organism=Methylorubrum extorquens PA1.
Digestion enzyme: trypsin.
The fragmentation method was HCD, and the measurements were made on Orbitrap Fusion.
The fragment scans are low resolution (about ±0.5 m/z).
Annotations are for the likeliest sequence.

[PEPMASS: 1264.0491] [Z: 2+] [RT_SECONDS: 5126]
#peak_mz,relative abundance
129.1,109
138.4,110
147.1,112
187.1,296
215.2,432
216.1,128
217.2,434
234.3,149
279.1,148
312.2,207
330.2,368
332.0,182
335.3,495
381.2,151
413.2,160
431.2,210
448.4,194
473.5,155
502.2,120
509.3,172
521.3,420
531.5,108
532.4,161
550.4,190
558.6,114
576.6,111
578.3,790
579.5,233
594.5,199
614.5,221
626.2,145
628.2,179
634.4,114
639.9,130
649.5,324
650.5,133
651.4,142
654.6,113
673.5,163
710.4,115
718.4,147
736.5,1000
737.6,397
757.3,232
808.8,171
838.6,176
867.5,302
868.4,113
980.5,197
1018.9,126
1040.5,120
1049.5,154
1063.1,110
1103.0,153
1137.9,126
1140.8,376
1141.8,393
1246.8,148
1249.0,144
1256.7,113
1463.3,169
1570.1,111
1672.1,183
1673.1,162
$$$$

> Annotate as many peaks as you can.
y1 = 147.1; y2 = 234.3; y3 = 335.3; y5 = 521.3; y6 = 578.3; y7 = 649.5; y8 = 736.5; y9 = 867.5; y10 = 980.5; y11 = 1140.8; b2 = 215.2; b3 = 330.2; b4 = 431.2; b5 = 594.5; y1-H2O = 129.1; y2-NH3 = 217.2; y8-H2O = 718.4; b3-H2O = 312.2; b4-H2O = 413.2; b7-H2O = 838.6; b9-H2O = 1040.5; b11-H2O = 1256.7; a2 = 187.1; y6+i = 579.5; y7+i = 650.5; y8+i = 737.6; y9+i = 868.4

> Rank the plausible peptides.
TLDTYDFSDTDIC[Carbamidomethyl]LMSAGGETSK
Estimated confidence: very strong
Other contenders: -